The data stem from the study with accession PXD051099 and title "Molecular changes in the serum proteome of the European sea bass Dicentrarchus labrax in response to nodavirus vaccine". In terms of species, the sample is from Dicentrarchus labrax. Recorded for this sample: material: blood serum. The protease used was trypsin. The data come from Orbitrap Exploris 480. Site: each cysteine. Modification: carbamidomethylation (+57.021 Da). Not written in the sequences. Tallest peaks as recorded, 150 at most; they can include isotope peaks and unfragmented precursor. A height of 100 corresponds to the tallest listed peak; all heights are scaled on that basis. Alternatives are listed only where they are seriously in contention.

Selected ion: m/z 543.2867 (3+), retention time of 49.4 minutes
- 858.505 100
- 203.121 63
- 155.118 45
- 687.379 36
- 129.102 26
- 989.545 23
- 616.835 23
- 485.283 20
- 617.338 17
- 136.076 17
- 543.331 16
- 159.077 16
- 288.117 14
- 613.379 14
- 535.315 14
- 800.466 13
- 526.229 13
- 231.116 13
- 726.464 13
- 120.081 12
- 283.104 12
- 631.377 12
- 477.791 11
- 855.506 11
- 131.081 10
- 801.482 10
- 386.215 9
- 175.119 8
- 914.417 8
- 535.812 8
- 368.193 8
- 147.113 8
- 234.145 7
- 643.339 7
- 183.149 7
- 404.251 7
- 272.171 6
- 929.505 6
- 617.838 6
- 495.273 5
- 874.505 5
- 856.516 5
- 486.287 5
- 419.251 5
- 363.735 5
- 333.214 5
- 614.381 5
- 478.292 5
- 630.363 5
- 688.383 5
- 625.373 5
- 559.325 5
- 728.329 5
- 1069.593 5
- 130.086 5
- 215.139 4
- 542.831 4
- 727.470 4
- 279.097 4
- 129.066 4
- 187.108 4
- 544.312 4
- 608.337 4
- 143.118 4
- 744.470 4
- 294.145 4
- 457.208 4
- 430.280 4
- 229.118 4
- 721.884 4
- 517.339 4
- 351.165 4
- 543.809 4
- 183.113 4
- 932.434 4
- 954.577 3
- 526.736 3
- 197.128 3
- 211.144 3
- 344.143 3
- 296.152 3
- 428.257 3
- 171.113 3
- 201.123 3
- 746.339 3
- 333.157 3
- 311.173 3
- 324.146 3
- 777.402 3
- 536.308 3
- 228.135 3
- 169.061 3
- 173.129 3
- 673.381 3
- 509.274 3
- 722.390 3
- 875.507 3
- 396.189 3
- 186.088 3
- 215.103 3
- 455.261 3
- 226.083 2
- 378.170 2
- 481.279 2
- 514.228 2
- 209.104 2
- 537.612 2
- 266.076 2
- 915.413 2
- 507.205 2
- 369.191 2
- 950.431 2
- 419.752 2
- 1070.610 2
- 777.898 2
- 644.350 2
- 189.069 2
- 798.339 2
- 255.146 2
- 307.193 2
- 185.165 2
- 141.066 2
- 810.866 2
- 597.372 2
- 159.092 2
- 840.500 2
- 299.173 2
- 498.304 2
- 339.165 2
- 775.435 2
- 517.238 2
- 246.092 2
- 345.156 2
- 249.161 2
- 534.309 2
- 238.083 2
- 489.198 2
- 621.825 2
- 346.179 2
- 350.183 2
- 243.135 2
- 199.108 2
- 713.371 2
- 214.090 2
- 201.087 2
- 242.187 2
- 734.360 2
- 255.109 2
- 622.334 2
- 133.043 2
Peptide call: GQN(-nh3)IYDVELKVNPR
Estimated confidence: 90%
Calculated mass: 1626.8366 Da
Intensity explained: 27%
Backbone bonds with an ion: 12 of 13
Residues the ladder does not order: G1-Q2
Fragment matches:
- 175.119: y1
- 272.171: y2
- 386.215: y3
- 485.283: y4
- 613.379: y5
- 307.193: y5^2
- 726.464: y6
- 363.735: y6^2
- 855.506: y7
- 428.257: y7^2
- 954.577: y8
- 477.791: y8^2
- 1069.593: y9
- 616.835: y10^2
- 673.381: y11^2
- 721.884: y12^2
- 186.088: b2
- 283.104: b3
- 396.189: b4
- 621.825: b11^2
- 255.146: y2-NH3
- 369.191: y3-NH3
- 419.251: y7-H2O^2
- 713.371: y12-NH3^2
- 777.402: y13-NH3^2
- 169.061: b2-NH3
- 266.076: b3-NH3
- 255.109: a3
- 368.193: a4
- 537.612: prec-NH3^3
- 311.173: int. VNP
- 339.165: int. QN(-nh3)I
- 344.143: int. DVE
- 378.170: int. YDV
- 489.198: int. N(-nh3)IYD
- 136.076: Y immonium
- 419.752: y7-H2O^2 iso1
- 478.292: y8^2 iso1
- 486.287: y4 iso1
- 614.381: y5 iso1
- 617.338: y10^2 iso1
- 617.838: y10^2 iso2
- 722.390: y12^2 iso1
- 727.470: y6 iso1
- 777.898: y13-NH3^2 iso1
- 856.516: y7 iso1